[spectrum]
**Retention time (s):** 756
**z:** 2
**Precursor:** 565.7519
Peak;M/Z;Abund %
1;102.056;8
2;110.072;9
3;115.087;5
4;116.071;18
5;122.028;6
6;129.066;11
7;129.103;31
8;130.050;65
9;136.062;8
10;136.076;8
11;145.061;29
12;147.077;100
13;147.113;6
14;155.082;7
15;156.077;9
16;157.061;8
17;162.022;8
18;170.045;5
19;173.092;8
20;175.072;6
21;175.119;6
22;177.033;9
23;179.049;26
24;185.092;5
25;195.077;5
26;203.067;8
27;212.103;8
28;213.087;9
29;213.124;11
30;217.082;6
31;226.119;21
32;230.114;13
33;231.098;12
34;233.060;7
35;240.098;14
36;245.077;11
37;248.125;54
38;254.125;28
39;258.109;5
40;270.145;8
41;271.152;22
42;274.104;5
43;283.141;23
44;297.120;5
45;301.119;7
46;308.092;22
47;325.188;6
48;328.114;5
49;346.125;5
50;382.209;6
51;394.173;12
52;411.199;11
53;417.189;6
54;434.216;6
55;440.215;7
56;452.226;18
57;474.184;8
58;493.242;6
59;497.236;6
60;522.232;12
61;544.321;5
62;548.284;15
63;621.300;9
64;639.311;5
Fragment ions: 147.08 is y1+ +Q, 248.13 is y2+ +T, 258.11 is b2+ +EQ, 639.31 is b6+, 129.07 is y1-H2O+, 130.05 is y1-NH3+, 231.10 is y2-NH3+, 474.18 is y4-H2O+, 240.10 is b2-H2O+, 297.12 is b3-H2O+, 394.17 is b4-H2O+, 522.23 is b5-H2O+, 621.30 is b6-H2O+, 102.06 is a1+, 230.11 is a2+, 283.14 is int. QGP, 325.19 is int. PQV, 328.11 is int. DET-H2O, 346.13 is int. DET, 382.21 is int. GPQV, 411.20 is int. QGPQ, 440.22 is int. PQVD
Likeliest peptide: EQGPQVDETQ 90%
Modified residues: none
Formula: C45H71N13O21
Calculated monoisotopic mass: 1129.4887 Da
Bonds covered: 4 of 9
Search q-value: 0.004
Protein match: Aldehyde dehydrogenase, mitochondrial (Aldh2, P47738)
Organism: Mus musculus
Observed mass: 1129.489 Da
Order not fixed by the main ion series: E1-Q2, G3-V6, D7-E8

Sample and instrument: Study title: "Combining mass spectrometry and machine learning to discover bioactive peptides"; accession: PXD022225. The sample derives from Mus musculus. Experimental condition: material: liver; strain: C57BL/KS; genotype: Lepr db/+; health: lean control; time: age 15 weeks. No enzymatic digestion preceded the measurement of these peptides. Which fragmentation method? HCD.